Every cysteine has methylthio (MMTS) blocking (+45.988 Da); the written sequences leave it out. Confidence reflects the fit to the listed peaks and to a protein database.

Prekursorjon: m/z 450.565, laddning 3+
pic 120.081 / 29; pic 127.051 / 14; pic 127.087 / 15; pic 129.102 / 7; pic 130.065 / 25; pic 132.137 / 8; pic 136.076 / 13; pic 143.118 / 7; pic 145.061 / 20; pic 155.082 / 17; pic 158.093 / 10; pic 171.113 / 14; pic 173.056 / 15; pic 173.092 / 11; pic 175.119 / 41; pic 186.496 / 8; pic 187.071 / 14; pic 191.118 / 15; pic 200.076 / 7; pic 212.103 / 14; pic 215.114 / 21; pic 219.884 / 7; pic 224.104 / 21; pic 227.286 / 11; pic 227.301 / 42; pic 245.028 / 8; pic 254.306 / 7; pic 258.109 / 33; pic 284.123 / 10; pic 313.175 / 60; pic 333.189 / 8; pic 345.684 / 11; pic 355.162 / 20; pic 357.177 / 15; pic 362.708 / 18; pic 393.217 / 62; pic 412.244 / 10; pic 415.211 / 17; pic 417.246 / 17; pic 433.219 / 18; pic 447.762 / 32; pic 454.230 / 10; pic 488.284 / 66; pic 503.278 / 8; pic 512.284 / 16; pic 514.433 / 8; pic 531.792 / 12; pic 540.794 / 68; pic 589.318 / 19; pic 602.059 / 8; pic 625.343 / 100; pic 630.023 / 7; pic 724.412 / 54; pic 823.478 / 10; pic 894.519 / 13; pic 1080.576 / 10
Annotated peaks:
175.119: y1 +R
417.246: y3 +LE
488.284: y4 +A
625.343: y5 +H
313.175: y5(2+)
724.412: y6 +V
362.708: y6(2+)
823.478: y7 +V
412.244: y7(2+)
894.519: y8 +A
447.762: y8(2+)
512.284: y9(2+) +E
1080.576: y10 +G
540.794: y10(2+)
589.318: y11(2+) +P
393.217: y11(3+)
173.056: b2 +DG
158.093: y1-NH3
503.278: y9-H2O(2+)
531.792: y10-H2O(2+)
145.061: a2
127.087: internal GP-CO
143.118: internal AV-CO
155.082: internal GP
171.113: internal AV
187.071: internal GE
212.103: internal GPG
258.109: internal GEA
284.123: internal PGE
355.162: internal PGEA
357.177: internal GEAV
454.230: internal PGEAV
Candidate sequences: {"DGPGEAVVHALER": 0.99}
Intensity explained: 71%
Cleavages seen: 10 of 12
Residues the ladder does not order: D1-G2, L11-E12

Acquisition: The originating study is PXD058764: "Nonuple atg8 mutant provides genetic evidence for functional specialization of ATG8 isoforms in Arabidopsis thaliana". Sample origin: Arabidopsis thaliana. Recorded for this sample: strain: Col-0; material: seedlings, 7-day-old; extract: streptavidin pull-down of biotinylated proteins, on-bead trypsin digest. For digestion, trypsin was used. The instrument in this experiment was Orbitrap Exploris 480; ions were fragmented by HCD.